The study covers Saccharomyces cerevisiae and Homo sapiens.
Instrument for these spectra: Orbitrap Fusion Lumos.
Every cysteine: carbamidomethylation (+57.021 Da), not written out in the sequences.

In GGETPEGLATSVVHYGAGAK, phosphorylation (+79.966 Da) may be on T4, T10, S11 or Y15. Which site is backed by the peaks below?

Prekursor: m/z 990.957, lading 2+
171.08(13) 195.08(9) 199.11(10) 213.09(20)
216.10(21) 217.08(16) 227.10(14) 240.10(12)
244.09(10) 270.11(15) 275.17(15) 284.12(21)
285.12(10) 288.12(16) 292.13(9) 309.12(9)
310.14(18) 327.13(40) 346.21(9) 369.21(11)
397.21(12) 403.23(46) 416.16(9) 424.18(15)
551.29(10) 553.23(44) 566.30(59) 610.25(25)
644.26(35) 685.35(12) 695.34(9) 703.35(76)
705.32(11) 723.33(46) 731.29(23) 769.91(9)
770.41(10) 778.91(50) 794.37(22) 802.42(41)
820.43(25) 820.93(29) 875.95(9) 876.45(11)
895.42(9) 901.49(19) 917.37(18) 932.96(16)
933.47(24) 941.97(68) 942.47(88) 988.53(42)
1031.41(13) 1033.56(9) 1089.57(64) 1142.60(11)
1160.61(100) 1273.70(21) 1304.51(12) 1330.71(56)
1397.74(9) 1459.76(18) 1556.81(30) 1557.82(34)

It is T4, and not T10, that fits y11 at 1089.57, y12 at 1160.61 and y14 at 1330.71. The fragment evidence, y11 at 1089.57, y12 at 1160.61 and y14 at 1330.71, agrees with T4 but not with S11. Take y7 at 703.35, y11 at 1089.57 and y12 at 1160.61: this evidence fits T4 and not Y15. The peptide is GGET[Phospho]PEGLATSVVHYGAGAK, with the modification on T4.

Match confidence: firm
Marked peaks:
| m/z | ion |
|---|---|
| 199.11 | PE-CO internal |
| 216.10 | a3 |
| 227.10 | PE internal |
| 244.09 | b3 |
| 275.17 | y3 |
| 284.12 | PEG internal |
| 292.13 | YGA internal |
| 327.13 | b4-H3PO4 |
| 346.21 | y4 |
| 397.21 | PEGL internal |
| 403.23 | y5 |
| 424.18 | b5-H3PO4 |
| 553.23 | b6-H3PO4 |
| 566.30 | y6 |
| 610.25 | b7-H3PO4 |
| 703.35 | y7 |
| 723.33 | b8-H3PO4 |
| 769.91 | y16-H2O++ |
| 770.41 | y16-H2O++ iso1 |
| 778.91 | y16++ |
| 794.37 | b9-H3PO4 |
| 802.42 | y8 |
| 820.43 | y17-H3PO4++ |
| 820.93 | y17-H3PO4++ iso1 |
| 895.42 | b10-H3PO4 |
| 901.49 | y9 |
| 941.97 | p-H3PO4++ |
| 942.47 | p-H3PO4++ iso1 |
| 988.53 | y10 |
| 1089.57 | y11 |
| 1142.60 | y12-H2O |
| 1160.61 | y12 |
| 1273.70 | y13 |
| 1330.71 | y14 |
| 1459.76 | y15 |
| 1556.81 | y16 |
| 1557.82 | y16 iso1 |